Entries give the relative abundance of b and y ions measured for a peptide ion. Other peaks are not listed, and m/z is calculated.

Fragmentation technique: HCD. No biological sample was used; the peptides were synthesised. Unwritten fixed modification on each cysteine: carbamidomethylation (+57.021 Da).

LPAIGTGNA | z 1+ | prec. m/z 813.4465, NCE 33
204.098  5 = y2,
211.144  26 = b2,
261.119  4 = y3,
282.181  100 = b3,
362.167  5 = y4,
395.265  18 = b4,
419.188  10 = y5,
452.287  7 = b5,
532.273  22 = y6,
553.334  4 = b6,
603.310  2 = y7,
610.356  5 = b7,
700.362  24 = y8,
724.399  5 = b8

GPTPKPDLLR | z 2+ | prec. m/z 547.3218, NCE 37
155.081  44 = b2,
175.119  19 = y1,
256.129  12 = b3,
288.203  2 = y2,
307.187  3 = y5++,
371.235  6 = y6++,
401.287  32 = y3,
419.761  11 = y7++,
470.285  2 = y8++,
516.314  4 = y4,
613.367  100 = y5,
693.357  2 = b7,
741.462  12 = y6,
806.441  1 = b8,
838.515  82 = y7,
939.562  15 = y8

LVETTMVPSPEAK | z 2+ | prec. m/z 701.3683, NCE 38
147.113  6 = y1,
213.160  43 = b2,
218.150  24 = y2,
342.202  7 = b3,
347.193  3 = y3,
443.250  1 = b4,
444.245  79 = y4,
531.277  14 = y5,
628.330  100 = y6,
727.398  18 = y7,
858.439  7 = y8,
959.487  6 = y9,
1060.534  5 = y10,
1189.577  5 = y11

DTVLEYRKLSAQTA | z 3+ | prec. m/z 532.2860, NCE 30
191.103  30 = y2,
217.082  44 = b2,
316.150  12 = b3,
319.161  4 = y3,
429.234  4 = b4,
519.291  9 = y9++,
558.277  2 = b5,
583.812  13 = y10++,
638.848  3 = b11++,
640.354  76 = y11++,
689.888  100 = y12++,
702.878  7 = b12++,
718.409  2 = y7,
740.412  4 = y13++,
753.402  2 = b13++,
877.441  2 = b7,
1037.574  2 = y9,
1166.616  1 = y10

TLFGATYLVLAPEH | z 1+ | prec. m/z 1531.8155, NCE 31
156.077  46 = y1,
215.139  2 = b2,
285.119  8 = y2,
382.172  100 = y3,
419.229  2 = b4,
453.209  48 = y4,
490.266  9 = b5,
566.293  30 = y5,
591.314  11 = b6,
665.362  22 = y6,
754.377  23 = b7,
778.446  11 = y7,
867.461  33 = b8,
941.509  5 = y8,
966.529  29 = b9,
1042.557  5 = y9,
1079.614  10 = b10,
1150.651  4 = b11

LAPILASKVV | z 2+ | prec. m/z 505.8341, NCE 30
118.086  7 = y1,
185.128  13 = b2,
217.155  6 = y2,
282.181  5 = b3,
345.250  3 = y3,
395.265  9 = b4,
413.773  100 = y8++,
432.282  6 = y4,
449.292  4 = y9++,
503.319  13 = y5,
508.349  2 = b5,
579.386  2 = b6,
616.403  40 = y6,
666.419  1 = b7,
729.487  9 = y7,
794.513  2 = b8,
826.540  14 = y8,
893.582  3 = b9,
897.577  2 = y9

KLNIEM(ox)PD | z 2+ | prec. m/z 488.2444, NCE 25
134.045  2 = y1,
231.098  100 = y2,
242.186  2 = b2,
356.229  4 = b3,
373.199  7 = b6++,
378.133  9 = y3,
469.313  8 = b4,
507.176  4 = y4,
598.356  9 = b5,
620.260  1 = y5,
734.303  1 = y6,
745.391  54 = b6

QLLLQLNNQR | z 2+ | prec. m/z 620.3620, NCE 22
175.119  48 = y1,
242.150  60 = b2,
303.178  8 = y2,
355.234  52 = b3,
386.707  8 = y6++,
417.220  36 = y3,
443.249  24 = y7++,
468.318  16 = b4,
499.791  20 = y8++,
531.263  60 = y4,
556.333  4 = y9++,
596.377  16 = b5,
644.347  80 = y5,
709.461  8 = b6,
772.406  100 = y6,
823.504  8 = b7,
885.490  68 = y7,
998.574  64 = y8

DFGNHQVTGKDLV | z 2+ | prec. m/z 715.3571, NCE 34
118.086  5 = y1,
231.170  21 = y2,
263.103  22 = b2,
320.124  10 = b3,
434.167  4 = b4,
474.292  7 = y4,
498.777  6 = y9++,
531.314  10 = y5,
542.762  30 = b10++,
571.226  31 = b5,
600.276  100 = b11++,
632.361  10 = y6,
656.818  20 = b12++,
657.844  6 = y12++,
699.284  41 = b6,
731.430  5 = y7,
798.353  28 = b7,
859.488  3 = y8,
899.401  12 = b8,
956.422  11 = b9,
996.547  2 = y9,
1084.517  4 = b10,
1167.612  1 = y11,
1199.544  6 = b11

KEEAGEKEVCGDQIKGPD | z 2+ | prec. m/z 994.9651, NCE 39
231.098  87 = y2,
258.145  17 = b2,
288.119  48 = y3,
387.187  17 = b3,
416.214  100 = y4,
458.225  13 = b4,
515.246  17 = b5,
529.298  7 = y5,
644.289  35 = b6,
666.790  22 = b12++,
730.820  7 = b13++,
772.384  15 = y7,
901.426  17 = b8,
1000.495  19 = b9,
1332.574  9 = b12

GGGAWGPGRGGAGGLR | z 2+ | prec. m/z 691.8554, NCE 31
172.072  13 = b3,
175.119  100 = y1,
243.109  36 = b4,
402.246  7 = y4,
429.188  23 = b5,
449.254  10 = y10++,
477.765  21 = y11++,
486.210  23 = b6,
570.805  18 = y12++,
587.326  39 = y7,
634.834  18 = y14++,
796.385  20 = b9,
910.428  7 = b11,
981.465  15 = b12,
1038.486  8 = b13,
1095.508  20 = b14,
1208.592  39 = b15

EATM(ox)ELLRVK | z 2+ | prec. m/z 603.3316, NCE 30
147.113  30 = y1,
201.087  25 = b2,
246.181  19 = y2,
302.135  11 = b3,
402.282  52 = y3,
449.170  4 = b4,
452.768  30 = y7++,
480.745  11 = b8++,
503.292  100 = y8++,
515.366  60 = y4,
538.810  33 = y9++,
578.213  6 = b5,
628.450  60 = y5,
691.297  4 = b6,
757.493  81 = y6,
904.528  30 = y7,
960.482  13 = b8,
1005.576  19 = y8,
1059.550  11 = b9

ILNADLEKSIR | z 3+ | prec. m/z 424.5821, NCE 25
175.119  2 = y1,
227.175  8 = b2,
373.232  3 = y6++,
375.235  4 = y3,
430.745  5 = y7++,
466.264  11 = y8++,
503.330  5 = y4,
523.285  100 = y9++,
579.828  69 = y10++,
632.373  4 = y5,
745.457  4 = y6,
860.484  6 = y7,
931.521  3 = y8